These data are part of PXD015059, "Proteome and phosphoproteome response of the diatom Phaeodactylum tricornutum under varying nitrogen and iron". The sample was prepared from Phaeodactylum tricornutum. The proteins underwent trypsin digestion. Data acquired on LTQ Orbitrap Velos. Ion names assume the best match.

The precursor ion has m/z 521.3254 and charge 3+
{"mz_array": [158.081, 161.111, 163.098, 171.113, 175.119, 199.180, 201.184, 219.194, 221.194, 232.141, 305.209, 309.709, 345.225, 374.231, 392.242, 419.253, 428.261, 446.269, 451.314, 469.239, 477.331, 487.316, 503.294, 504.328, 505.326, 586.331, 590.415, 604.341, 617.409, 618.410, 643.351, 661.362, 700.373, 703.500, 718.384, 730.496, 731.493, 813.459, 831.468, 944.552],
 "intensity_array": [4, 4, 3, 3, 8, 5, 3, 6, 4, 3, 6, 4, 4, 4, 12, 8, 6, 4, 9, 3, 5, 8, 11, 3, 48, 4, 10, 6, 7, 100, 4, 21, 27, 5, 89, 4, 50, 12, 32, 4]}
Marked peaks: y1 = 175.119, y2 = 232.141, y3 = 345.225, y4 = 446.269, y5 = 503.294, y6 = 604.341, y7 = 661.362, y8 = 718.384, y9 = 831.468, y10 = 944.552, b1 = 392.242, b2 = 505.326, b3 = 618.410, b4 = 731.493, y4-H2O = 428.261, y6-H2O = 586.331, y7-H2O = 643.351, y8-H2O = 700.373, y9-H2O = 813.459, b2-H2O = 487.316, a2 = 477.331, a3 = 590.415, a4 = 703.500, int. IG = 171.113
Interpretation: (itraq8)-SLLIIGGTGTLGR
Match confidence: 0.99
Competing matches: none found
Elemental formula: C62[13C]7H124N19[15N]O20
Precursor mass error: +2.4 ppm
Intensity explained: 86%
Species: Phaeodactylum tricornutum
Precursor neutral mass: 1560.954 Da